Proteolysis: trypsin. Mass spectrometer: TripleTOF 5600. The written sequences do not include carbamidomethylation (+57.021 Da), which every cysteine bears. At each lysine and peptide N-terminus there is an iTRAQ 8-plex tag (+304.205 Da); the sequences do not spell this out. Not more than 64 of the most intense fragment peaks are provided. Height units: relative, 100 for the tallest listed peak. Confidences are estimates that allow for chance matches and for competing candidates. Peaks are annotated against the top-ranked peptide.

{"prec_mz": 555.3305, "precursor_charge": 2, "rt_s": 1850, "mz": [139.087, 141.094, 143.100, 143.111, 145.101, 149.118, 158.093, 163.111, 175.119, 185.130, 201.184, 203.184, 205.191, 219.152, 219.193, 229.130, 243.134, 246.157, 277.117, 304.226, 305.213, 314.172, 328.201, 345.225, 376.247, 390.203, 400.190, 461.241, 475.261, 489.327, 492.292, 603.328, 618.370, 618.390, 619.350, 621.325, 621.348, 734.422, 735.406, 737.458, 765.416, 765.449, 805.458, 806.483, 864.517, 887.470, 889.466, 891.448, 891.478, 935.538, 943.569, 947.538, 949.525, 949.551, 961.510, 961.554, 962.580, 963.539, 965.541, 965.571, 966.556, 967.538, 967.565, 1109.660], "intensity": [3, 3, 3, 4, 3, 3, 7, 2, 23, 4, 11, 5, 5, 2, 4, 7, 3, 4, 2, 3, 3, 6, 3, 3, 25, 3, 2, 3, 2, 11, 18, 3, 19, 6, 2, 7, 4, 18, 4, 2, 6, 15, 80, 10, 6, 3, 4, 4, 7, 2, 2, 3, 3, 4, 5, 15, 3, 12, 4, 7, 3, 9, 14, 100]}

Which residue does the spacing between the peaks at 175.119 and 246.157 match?
Observed difference: 71.038. Matching residue: alanine (A). Residue mass: 71.037.

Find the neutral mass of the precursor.
The neutral mass is 1108.646 Da, from (m/z − 1.00728) × 2.

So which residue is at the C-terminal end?
Arginine, written R.

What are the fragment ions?
y1 175.119, y2 246.157, y3 345.225, y4 492.292, y5 621.325, y6 734.422, b1 376.247, b2 489.327, b3 618.370, b4 765.449, b5 864.517, b6 935.538, y1-NH3 158.093, y2-NH3 229.130, y3-NH3 328.201, y4-NH3 475.261, y5-H2O 603.328, precursor 1109.660, int. LEF 390.203, intact tag 305.213

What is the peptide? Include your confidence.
{"ALEFVAR": 0.99}